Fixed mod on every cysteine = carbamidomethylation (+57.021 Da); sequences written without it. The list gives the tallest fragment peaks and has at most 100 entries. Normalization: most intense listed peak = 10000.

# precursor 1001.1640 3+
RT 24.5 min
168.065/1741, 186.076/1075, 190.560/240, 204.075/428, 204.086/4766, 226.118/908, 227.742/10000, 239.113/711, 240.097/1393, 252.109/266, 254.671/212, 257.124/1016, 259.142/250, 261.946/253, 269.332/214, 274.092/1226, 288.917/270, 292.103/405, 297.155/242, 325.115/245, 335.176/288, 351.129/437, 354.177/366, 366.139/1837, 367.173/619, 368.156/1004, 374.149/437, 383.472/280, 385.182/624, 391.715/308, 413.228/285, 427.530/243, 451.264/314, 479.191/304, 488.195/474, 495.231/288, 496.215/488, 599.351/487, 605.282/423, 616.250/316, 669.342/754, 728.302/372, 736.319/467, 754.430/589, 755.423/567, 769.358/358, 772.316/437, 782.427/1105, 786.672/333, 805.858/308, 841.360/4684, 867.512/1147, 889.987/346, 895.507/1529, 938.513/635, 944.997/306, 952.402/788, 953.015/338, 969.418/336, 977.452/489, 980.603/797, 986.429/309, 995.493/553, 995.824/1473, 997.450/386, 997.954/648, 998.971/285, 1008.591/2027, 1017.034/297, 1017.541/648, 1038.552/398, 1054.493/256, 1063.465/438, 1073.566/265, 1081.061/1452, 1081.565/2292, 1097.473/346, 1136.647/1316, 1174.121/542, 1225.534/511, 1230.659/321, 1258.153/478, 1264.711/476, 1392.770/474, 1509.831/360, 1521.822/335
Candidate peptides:
1. RQQQQLLIQQQQQQQQQPQQNHMS (0.99)
Modifications: none
Formula: C122H201N45O42S
Mass error: +0.2 ppm
Bond coverage: 15 of 23
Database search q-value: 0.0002
Labelled peaks: b5²⁺ = 335.176, internal-QQP = 354.177, y3 = 374.149, internal-QQQ = 385.182, b6²⁺ = 391.715, b3 = 413.228, y4 = 488.195, internal-PQQNH = 605.282, y5 = 616.250, b5 = 669.342, internal-PQQNHM = 736.319, a6 = 754.430, b6 = 782.427, y7 = 841.360, a7 = 867.512, b7 = 895.507, y8-NH3 = 952.402, b15²⁺ = 953.015, y8 = 969.418, a8 = 980.603, precursor-NH3³⁺ = 995.493, precursor-NH3³⁺+i = 995.824, y16²⁺ = 997.450, y16²⁺+i = 997.954, b8 = 1008.591, b16²⁺ = 1017.034, b16²⁺+i = 1017.541, b17²⁺ = 1081.061, b17²⁺+i = 1081.565, y9 = 1097.473, b9 = 1136.647, y10 = 1225.534, b10 = 1264.711, b11 = 1392.770

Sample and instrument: The protein sample was treated with trypsin for digestion. The fragments were produced by HCD.